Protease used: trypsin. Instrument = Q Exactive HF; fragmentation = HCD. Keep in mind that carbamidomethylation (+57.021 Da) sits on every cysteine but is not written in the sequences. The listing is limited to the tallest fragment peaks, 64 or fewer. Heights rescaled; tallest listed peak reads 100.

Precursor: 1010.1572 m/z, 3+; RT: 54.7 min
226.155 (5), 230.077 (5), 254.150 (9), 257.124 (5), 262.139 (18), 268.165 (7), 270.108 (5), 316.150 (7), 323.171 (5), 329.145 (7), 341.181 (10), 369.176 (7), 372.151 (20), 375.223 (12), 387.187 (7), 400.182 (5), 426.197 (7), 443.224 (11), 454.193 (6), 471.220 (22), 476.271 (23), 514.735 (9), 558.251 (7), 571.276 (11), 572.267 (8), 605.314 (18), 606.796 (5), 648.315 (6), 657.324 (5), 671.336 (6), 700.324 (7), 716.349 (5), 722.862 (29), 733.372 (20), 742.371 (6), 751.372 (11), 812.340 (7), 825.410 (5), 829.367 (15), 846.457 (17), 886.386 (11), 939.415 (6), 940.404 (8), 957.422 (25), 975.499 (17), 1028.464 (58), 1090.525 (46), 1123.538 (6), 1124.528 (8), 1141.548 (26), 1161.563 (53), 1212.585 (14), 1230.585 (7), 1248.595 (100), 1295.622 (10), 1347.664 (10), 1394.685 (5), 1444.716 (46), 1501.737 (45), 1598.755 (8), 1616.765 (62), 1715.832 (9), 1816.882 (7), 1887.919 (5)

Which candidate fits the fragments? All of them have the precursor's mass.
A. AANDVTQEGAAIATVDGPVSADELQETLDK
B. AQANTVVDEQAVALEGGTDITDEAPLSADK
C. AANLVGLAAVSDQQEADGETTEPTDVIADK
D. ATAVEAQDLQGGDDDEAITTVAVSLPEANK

Candidate A: AANDVTQEGAAIATVDGPVSADELQETLDK. Ion matches (b and y): 30 for A, 1 for B, 3 for C and 3 for D.

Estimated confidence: 99%
Labelled peaks: 230.077 -> int ND, 254.150 -> int GPV, 257.124 -> b3, 262.139 -> y2, 270.108 -> int DGP, 316.150 -> int DVT, 329.145 -> int NDV, 341.181 -> int GPVS, 369.176 -> int VDGP, 372.151 -> b4, 375.223 -> y3, 387.187 -> int ATVD, 400.182 -> int ANDV, 443.224 -> a5, 454.193 -> b5-NH3, 471.220 -> b5, 476.271 -> y4, 572.267 -> b6, 605.314 -> y5, 700.324 -> b7, 716.349 -> y6-NH3, 722.862 -> y13++, 733.372 -> y6, 742.371 -> y14-H2O++, 751.372 -> y14++, 812.340 -> b8-NH3, 829.367 -> b8, 846.457 -> y7, 886.386 -> b9, 939.415 -> b10-H2O, 940.404 -> b10-NH3, 957.422 -> b10, 975.499 -> y8, 1028.464 -> b11, 1090.525 -> y9, 1123.538 -> b12-H2O, 1124.528 -> b12-NH3, 1141.548 -> b12, 1161.563 -> y10, 1212.585 -> b13, 1230.585 -> y11-H2O, 1248.595 -> y11, 1295.622 -> b14-H2O, 1347.664 -> y12, 1394.685 -> b15-H2O, 1444.716 -> y13, 1501.737 -> y14, 1598.755 -> y15-H2O, 1616.765 -> y15, 1715.832 -> y16, 1816.882 -> y17, 1887.919 -> y18